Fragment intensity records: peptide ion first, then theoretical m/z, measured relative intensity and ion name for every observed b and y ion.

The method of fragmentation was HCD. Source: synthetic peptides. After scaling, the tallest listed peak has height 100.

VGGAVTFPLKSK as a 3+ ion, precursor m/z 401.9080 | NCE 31
	mz:147.11 int:11 ann:y1
	mz:157.10 int:16 ann:b2
	mz:214.12 int:8 ann:b3
	mz:234.14 int:16 ann:y2
	mz:285.16 int:24 ann:b4
	mz:286.69 int:26 ann:y5 2+
	mz:360.23 int:7 ann:y6 2+
	mz:362.24 int:25 ann:y3
	mz:384.22 int:5 ann:b5
	mz:410.75 int:3 ann:y7 2+
	mz:460.28 int:7 ann:y8 2+
	mz:475.32 int:13 ann:y4
	mz:485.27 int:3 ann:b6
	mz:495.80 int:2 ann:y9 2+
	mz:524.31 int:3 ann:y10 2+
	mz:552.82 int:9 ann:y11 2+
	mz:572.38 int:100 ann:y5
	mz:719.45 int:27 ann:y6
	mz:820.49 int:42 ann:y7
	mz:919.56 int:5 ann:y8

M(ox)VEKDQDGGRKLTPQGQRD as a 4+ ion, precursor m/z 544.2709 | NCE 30
	mz:134.04 int:7 ann:y1
	mz:247.11 int:14 ann:b2
	mz:350.67 int:100 ann:y6 2+
	mz:376.15 int:7 ann:b3
	mz:438.24 int:75 ann:y12 3+
	mz:475.23 int:61 ann:y4
	mz:492.25 int:11 ann:b13 3+
	mz:519.27 int:25 ann:y14 3+
	mz:524.60 int:7 ann:b14 3+
	mz:557.61 int:11 ann:y15 3+
	mz:567.29 int:11 ann:b15 3+
	mz:600.31 int:32 ann:y16 3+
	mz:603.28 int:25 ann:y5
	mz:619.28 int:11 ann:b5
	mz:643.32 int:71 ann:y17 3+
	mz:656.86 int:18 ann:y12 2+
	mz:676.35 int:21 ann:y18 3+
	mz:700.34 int:39 ann:y6
	mz:714.37 int:11 ann:y13 2+
	mz:737.87 int:21 ann:b13 2+
	mz:786.40 int:25 ann:b14 2+
	mz:835.91 int:4 ann:y15 2+
	mz:862.36 int:11 ann:b7

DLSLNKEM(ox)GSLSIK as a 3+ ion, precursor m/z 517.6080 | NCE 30
	mz:147.11 int:11 ann:y1
	mz:229.12 int:20 ann:b2
	mz:260.20 int:3 ann:y2
	mz:316.15 int:4 ann:b3
	mz:347.23 int:3 ann:y3
	mz:504.77 int:5 ann:y9 2+
	mz:561.79 int:24 ann:y10 2+
	mz:604.37 int:5 ann:y6
	mz:618.34 int:18 ann:y11 2+
	mz:661.85 int:100 ann:y12 2+
	mz:751.40 int:3 ann:y7
	mz:880.44 int:5 ann:y8
	mz:1008.54 int:2 ann:y9
	mz:1122.58 int:1 ann:y10

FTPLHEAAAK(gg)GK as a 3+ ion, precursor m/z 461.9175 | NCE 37
	mz:147.11 int:31 ann:y1
	mz:204.13 int:35 ann:y2
	mz:249.12 int:22 ann:b2
	mz:446.27 int:51 ann:y3
	mz:463.25 int:100 ann:y8 2+
	mz:517.31 int:35 ann:y4
	mz:519.79 int:13 ann:y9 2+
	mz:568.31 int:21 ann:y10 2+
	mz:588.35 int:35 ann:y5
	mz:618.84 int:6 ann:y11 2+
	mz:619.32 int:15 ann:b11 2+
	mz:659.38 int:80 ann:y6
	mz:788.43 int:71 ann:y7
	mz:925.48 int:30 ann:y8
	mz:1038.57 int:5 ann:y9

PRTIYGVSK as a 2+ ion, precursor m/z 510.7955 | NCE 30
	mz:147.11 int:43 ann:y1
	mz:234.14 int:100 ann:y2
	mz:254.16 int:9 ann:b2
	mz:333.21 int:5 ann:y3
	mz:344.69 int:5 ann:b6 2+
	mz:355.21 int:3 ann:b3
	mz:390.23 int:10 ann:y4
	mz:394.23 int:2 ann:b7 2+
	mz:437.74 int:8 ann:b8 2+
	mz:462.27 int:3 ann:y8 2+
	mz:468.29 int:8 ann:b4
	mz:553.30 int:7 ann:y5
	mz:631.36 int:14 ann:b5
	mz:666.38 int:1 ann:y6
	mz:688.38 int:59 ann:b6
	mz:767.43 int:8 ann:y7
	mz:787.45 int:85 ann:b7
	mz:874.48 int:25 ann:b8